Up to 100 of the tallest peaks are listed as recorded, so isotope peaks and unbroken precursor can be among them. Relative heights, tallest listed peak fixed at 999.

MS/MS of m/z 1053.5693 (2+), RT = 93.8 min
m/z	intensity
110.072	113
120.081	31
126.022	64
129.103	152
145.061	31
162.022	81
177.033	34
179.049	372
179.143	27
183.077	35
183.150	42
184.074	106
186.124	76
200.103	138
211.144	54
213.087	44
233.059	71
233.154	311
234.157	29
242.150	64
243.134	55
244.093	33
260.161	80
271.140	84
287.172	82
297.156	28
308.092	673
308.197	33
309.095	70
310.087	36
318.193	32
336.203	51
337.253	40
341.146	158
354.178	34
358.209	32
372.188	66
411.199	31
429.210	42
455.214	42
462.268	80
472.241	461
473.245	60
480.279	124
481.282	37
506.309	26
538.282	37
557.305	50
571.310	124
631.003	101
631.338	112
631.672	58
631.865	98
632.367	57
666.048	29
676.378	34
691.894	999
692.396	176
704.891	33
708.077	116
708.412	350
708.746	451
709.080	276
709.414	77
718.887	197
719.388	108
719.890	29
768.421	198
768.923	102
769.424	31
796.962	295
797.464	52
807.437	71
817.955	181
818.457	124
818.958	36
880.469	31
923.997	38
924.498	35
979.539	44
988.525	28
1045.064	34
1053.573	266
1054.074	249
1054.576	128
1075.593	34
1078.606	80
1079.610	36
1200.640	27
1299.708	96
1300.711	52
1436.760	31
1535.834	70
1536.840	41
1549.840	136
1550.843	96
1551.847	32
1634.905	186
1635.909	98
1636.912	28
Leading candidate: AQATGKPAQYIAVHVVPDQL
Probability correct: 99%
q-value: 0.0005
Organism: Mus musculus
Measured neutral mass: 2105.124 Da
Order not fixed by the main ion series: A1-Q2, P7-A12, P17-D18, Q19-L20
Peak labels:
110.072 → immonium H
183.077 → b2-NH3
200.103 → b2
242.150 → y2-H2O
243.134 → y2-NH3
260.161 → y2
271.140 → b3
287.172 → internal-TGK
297.156 → internal-PAQ
336.203 → internal-VHV
341.146 → internal-PDQ
354.178 → b4-H2O
358.209 → internal-ATGK
372.188 → b4
411.199 → b5-H2O
429.210 → b5
455.214 → y4-NH3
472.241 → y4
473.245 → y4 isotope
557.305 → b6
571.310 → y5
718.887 → b14++
719.388 → b14++ isotope
719.890 → b14++ 2nd isotope
768.421 → b15++
768.923 → b15++ isotope
769.424 → b15++ 2nd isotope
807.437 → y7
817.955 → b16++
818.457 → b16++ isotope
818.958 → b16++ 2nd isotope
923.997 → b18++
924.498 → b18++ isotope
1045.064 → precursor-NH3++
1053.573 → precursor++
1054.074 → precursor++ isotope
1054.576 → precursor++ 2nd isotope
1200.640 → b12
1299.708 → b13
1300.711 → b13 isotope
1436.760 → b14
1535.834 → b15
1536.840 → b15 isotope
1549.840 → y14
1550.843 → y14 isotope
1551.847 → y14 2nd isotope
1634.905 → b16
1635.909 → b16 isotope
1636.912 → b16 2nd isotope

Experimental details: Biological source: Mus musculus. The sample: material: liver; strain: C57BL/KS; genotype: Lepr db/+; health: lean control; time: age 15 weeks. The peptides were analyzed without enzymatic digestion. Fragmentation = HCD.